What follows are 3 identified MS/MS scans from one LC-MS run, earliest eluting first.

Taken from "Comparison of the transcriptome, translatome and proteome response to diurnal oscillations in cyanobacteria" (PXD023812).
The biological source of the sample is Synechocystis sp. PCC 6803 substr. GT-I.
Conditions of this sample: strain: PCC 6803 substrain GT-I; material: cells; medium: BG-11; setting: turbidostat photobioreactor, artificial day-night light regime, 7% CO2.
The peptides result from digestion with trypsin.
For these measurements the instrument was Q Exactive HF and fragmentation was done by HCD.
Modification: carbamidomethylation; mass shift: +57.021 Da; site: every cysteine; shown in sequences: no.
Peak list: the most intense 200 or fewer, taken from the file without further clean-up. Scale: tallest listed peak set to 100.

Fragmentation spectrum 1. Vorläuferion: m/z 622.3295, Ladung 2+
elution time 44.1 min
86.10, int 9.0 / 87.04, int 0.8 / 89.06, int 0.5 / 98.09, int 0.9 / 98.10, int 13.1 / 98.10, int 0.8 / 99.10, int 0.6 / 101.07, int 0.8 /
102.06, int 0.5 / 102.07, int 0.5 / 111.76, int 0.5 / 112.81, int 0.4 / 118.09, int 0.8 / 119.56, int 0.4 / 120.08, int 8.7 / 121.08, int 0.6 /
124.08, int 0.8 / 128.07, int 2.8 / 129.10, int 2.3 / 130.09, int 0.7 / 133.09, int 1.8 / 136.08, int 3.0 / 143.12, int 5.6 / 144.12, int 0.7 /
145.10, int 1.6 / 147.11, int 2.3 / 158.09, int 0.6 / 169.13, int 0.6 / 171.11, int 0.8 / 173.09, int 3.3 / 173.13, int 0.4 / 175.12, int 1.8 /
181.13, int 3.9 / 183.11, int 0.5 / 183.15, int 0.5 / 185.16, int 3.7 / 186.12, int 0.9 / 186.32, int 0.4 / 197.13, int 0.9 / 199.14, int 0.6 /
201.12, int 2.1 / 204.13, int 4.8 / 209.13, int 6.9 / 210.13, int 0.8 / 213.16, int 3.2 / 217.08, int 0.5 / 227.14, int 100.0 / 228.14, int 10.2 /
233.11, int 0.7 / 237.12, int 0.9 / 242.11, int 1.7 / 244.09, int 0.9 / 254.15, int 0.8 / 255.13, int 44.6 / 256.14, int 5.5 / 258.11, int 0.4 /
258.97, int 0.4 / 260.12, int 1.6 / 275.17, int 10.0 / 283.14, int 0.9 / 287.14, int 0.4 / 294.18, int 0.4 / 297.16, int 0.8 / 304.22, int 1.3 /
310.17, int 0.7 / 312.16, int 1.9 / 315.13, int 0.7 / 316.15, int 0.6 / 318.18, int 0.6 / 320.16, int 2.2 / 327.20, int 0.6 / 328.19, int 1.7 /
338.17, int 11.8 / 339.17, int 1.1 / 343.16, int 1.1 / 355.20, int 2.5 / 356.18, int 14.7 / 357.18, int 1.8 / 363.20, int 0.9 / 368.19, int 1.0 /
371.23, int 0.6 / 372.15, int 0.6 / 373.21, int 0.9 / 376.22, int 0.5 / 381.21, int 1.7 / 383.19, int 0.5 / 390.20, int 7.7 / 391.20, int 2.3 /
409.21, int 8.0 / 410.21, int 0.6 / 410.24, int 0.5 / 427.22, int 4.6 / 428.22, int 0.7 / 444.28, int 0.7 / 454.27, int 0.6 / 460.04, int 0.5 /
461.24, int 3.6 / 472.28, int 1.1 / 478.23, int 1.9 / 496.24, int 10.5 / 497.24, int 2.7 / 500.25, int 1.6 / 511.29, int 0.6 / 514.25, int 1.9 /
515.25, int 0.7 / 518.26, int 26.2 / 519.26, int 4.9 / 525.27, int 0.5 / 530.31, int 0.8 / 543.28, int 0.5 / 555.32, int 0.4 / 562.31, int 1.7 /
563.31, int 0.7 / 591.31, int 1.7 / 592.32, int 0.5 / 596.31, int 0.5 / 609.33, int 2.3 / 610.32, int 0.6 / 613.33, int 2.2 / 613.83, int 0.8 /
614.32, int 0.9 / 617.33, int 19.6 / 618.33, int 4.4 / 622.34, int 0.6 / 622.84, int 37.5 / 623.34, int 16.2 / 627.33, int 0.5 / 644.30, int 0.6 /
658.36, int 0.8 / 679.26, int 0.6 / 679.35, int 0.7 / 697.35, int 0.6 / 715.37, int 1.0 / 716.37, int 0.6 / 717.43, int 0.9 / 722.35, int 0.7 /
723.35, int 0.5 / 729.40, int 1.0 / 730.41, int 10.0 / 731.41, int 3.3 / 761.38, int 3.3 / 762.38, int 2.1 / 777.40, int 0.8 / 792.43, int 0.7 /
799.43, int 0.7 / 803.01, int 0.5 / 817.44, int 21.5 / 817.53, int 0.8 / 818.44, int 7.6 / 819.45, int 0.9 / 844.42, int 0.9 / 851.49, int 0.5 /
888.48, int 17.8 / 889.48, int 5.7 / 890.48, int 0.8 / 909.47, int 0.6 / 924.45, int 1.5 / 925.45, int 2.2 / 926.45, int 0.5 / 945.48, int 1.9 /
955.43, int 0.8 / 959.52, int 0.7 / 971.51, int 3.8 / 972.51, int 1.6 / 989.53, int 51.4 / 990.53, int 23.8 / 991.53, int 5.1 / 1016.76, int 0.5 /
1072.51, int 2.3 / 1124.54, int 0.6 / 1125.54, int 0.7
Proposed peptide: (+26)-EVTASLVGADAGK (prob. 85%)
PTMs: an acetaldehyde adduct on the N-terminus; Matched intensity: 74%; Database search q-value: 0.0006
Fragment annotation: imm. L/I = 86.10; imm. E = 102.06; a1 = 128.07; y1-H2O = 129.10; y1-NH3 = 130.09; internal TA-CO = 145.10; y1 = 147.11; internal TA = 173.09; internal VT-CO = 173.13; internal VT-H2O = 183.11; internal LV-CO = 185.16; y2-H2O = 186.12; internal VT = 201.12; y2 = 204.13; internal LV = 213.16; a2 = 227.14; a2 13C = 228.14; b2-H2O = 237.12; internal TAS-H2O = 242.11; internal GAD = 244.09; b2 = 255.13; b2 13C = 256.14; internal ADA = 258.11; internal TAS = 260.12; y3 = 275.17; internal GADA = 315.13; a3 = 328.19; b3-H2O = 338.17; b3-H2O 13C = 339.17; internal VGAD = 343.16; b3 = 356.18; b3 13C = 357.18; internal ASLV = 371.23; internal TASL = 373.21; y4 = 390.20; y4 13C = 391.20; b4-H2O = 409.21; b4-H2O 13C = 410.21; b4 = 427.22; b4 13C = 428.22; y5 = 461.24; b5-H2O = 496.24; b5-H2O 13C = 497.24; y6-H2O = 500.25; b5 = 514.25; b5 13C = 515.25; y6 = 518.26; y6 13C = 519.26; b6-H2O = 609.33; p-H2O²⁺ = 613.33; p-H2O²⁺ 13C = 613.83; y7 = 617.33; y7 13C = 618.33; b6 = 627.33; y8 = 730.41; y8 13C = 731.41; y9-H2O = 799.43; y9 = 817.44; y9 13C = 818.44; y9 13C2 = 819.45; y10 = 888.48; y10 13C = 889.48; y10 13C2 = 890.48; y11-H2O = 971.51; y11-H2O 13C = 972.51; y11 = 989.53; y11 13C = 990.53; y11 13C2 = 991.53

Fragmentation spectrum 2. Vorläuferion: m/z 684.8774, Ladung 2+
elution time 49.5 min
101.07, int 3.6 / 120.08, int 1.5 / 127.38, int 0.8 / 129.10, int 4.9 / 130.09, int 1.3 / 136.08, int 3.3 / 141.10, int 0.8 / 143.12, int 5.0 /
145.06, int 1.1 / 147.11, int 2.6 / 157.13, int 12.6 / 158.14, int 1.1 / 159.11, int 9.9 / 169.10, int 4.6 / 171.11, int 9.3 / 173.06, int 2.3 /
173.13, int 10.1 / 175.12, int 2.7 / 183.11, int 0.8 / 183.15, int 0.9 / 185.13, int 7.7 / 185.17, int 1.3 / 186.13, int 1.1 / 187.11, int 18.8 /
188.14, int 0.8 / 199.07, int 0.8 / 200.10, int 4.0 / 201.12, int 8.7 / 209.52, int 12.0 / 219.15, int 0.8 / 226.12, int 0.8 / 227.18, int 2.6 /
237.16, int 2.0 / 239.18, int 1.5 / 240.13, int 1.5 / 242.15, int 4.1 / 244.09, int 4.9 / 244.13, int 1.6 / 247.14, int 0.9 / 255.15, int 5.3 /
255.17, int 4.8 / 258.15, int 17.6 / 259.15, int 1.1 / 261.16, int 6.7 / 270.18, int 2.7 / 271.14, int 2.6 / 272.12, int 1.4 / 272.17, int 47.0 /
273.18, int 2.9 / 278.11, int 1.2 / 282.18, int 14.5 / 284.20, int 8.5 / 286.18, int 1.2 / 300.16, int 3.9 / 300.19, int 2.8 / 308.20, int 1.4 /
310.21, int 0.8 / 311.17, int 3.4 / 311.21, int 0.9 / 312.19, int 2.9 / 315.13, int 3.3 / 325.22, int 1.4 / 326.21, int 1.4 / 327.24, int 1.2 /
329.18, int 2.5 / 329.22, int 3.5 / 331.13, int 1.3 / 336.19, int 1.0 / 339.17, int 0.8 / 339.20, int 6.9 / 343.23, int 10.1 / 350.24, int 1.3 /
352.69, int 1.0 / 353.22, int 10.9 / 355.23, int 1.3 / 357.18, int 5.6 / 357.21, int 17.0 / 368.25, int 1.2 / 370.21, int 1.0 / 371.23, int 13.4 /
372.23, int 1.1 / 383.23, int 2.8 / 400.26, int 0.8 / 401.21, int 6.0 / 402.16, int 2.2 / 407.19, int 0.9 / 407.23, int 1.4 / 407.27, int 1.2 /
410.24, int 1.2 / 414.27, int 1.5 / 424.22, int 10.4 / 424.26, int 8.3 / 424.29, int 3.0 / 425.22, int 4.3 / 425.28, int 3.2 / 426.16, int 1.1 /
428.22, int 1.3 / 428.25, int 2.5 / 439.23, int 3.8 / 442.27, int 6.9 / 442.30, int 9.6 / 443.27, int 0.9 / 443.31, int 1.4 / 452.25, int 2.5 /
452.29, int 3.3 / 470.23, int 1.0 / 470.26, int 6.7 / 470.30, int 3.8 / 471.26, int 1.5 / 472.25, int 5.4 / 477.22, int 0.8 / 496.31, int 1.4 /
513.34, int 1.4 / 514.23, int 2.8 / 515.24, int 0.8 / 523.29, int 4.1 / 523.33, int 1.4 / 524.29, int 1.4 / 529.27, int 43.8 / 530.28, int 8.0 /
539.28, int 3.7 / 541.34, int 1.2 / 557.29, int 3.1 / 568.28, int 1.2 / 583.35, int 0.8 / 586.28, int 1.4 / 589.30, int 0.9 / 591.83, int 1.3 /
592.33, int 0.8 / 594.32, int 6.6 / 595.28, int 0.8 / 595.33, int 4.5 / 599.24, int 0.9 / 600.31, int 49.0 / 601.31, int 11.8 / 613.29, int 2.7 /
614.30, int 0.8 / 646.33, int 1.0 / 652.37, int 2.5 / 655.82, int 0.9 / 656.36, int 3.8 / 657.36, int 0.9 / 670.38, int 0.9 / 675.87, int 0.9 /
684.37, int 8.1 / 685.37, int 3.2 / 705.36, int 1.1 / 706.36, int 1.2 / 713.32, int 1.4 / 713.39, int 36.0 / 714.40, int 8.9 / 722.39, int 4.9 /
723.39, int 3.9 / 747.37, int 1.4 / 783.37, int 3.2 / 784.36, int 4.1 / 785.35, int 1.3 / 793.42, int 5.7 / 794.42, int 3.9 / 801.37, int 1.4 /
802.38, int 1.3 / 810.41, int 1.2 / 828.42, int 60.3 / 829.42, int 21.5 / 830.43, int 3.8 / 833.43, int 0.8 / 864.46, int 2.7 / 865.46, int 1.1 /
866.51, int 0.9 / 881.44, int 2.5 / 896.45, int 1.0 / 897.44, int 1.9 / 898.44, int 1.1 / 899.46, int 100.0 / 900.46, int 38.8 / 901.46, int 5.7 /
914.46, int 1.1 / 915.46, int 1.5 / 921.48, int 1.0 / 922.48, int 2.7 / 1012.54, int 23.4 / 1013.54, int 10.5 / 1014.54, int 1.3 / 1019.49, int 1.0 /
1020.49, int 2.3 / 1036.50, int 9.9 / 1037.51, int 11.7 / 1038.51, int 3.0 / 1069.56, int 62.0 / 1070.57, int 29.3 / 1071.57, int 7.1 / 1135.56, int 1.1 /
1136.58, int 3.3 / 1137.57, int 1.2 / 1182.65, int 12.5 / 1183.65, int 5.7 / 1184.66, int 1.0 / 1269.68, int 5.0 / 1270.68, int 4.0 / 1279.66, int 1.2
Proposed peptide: VSLGLADLAGAEPR (prob. 99%)
PTMs: none; Matched intensity: 72%; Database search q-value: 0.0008; Peptide ends: one end was not made by the enzyme
Fragment annotation: internal LG-CO = 143.12; internal LA-CO = 157.13; internal LA-CO 13C = 158.14; a2 = 159.11; b2-H2O = 169.10; internal LG = 171.11; internal SL-CO = 173.13; y1 = 175.12; internal SL-H2O = 183.11; internal LA = 185.13; internal LA 13C = 186.13; b2 = 187.11; internal AGA = 200.10; internal SL = 201.12; internal SLG-H2O = 240.13; internal GLA = 242.15; y2-NH3 = 255.15; internal SLG = 258.15; internal SLG 13C = 259.15; y2 = 272.17; y2 13C = 273.18; b3-H2O = 282.18; internal LGL = 284.20; internal LAD = 300.16; b3 = 300.19; a4 = 329.22; b4-H2O = 339.20; internal LGLA = 355.23; internal GLAD = 357.18; b4 = 357.21; internal SLGL = 371.23; internal SLGL 13C = 372.23; y3 = 401.21; a5 = 442.30; a5 13C = 443.31; b5-H2O = 452.29; b5 = 470.30; y4 = 472.25; a6 = 513.34; b6-H2O = 523.33; y5 = 529.27; y5 13C = 530.28; b6 = 541.34; y12²⁺ = 591.83; y12²⁺ 13C = 592.33; y6 = 600.31; y6 13C = 601.31; b7 = 656.36; b7 13C = 657.36; p-H2O²⁺ = 675.87; y7 = 713.39; y7 13C = 714.40; y8-H2O = 810.41; y8 = 828.42; y8 13C = 829.42; y8 13C2 = 830.43; y9-H2O = 881.44; y9 = 899.46; y9 13C = 900.46; y9 13C2 = 901.46; y10 = 1012.54; y10 13C = 1013.54; y10 13C2 = 1014.54; y11 = 1069.56; y11 13C = 1070.57; y11 13C2 = 1071.57; y12 = 1182.65; y12 13C = 1183.65; y12 13C2 = 1184.66; y13 = 1269.68; y13 13C = 1270.68

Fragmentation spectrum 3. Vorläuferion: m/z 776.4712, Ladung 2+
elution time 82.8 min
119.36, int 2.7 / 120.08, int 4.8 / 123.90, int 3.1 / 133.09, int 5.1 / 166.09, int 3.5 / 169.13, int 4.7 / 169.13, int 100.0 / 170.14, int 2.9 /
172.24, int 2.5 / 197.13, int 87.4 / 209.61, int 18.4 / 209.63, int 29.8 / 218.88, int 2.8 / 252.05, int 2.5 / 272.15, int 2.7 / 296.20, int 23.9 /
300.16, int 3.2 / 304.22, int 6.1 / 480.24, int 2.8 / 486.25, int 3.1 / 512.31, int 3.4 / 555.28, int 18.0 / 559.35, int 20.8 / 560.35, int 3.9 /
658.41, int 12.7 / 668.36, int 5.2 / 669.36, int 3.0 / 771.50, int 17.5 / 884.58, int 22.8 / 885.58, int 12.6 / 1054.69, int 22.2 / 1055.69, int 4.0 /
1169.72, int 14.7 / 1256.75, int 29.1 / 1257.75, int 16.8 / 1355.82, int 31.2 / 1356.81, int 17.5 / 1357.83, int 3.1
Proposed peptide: (+26)-AVVSDGILLVGELLK (prob. 85%)
PTMs: an acetaldehyde adduct on the N-terminus; Matched intensity: 83%; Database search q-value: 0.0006
Fragment annotation: a2 = 169.13; a2 13C = 170.14; b2 = 197.13; b3 = 296.20; internal GEL = 300.16; b5-H2O = 480.24; b6 = 555.28; y5 = 559.35; y5 13C = 560.35; y6 = 658.41; b7 = 668.36; b7 13C = 669.36; y7 = 771.50; y8 = 884.58; y8 13C = 885.58; y10 = 1054.69; y10 13C = 1055.69; y11 = 1169.72; y12 = 1256.75; y12 13C = 1257.75; y13 = 1355.82; y13 13C = 1356.81; y13 13C2 = 1357.83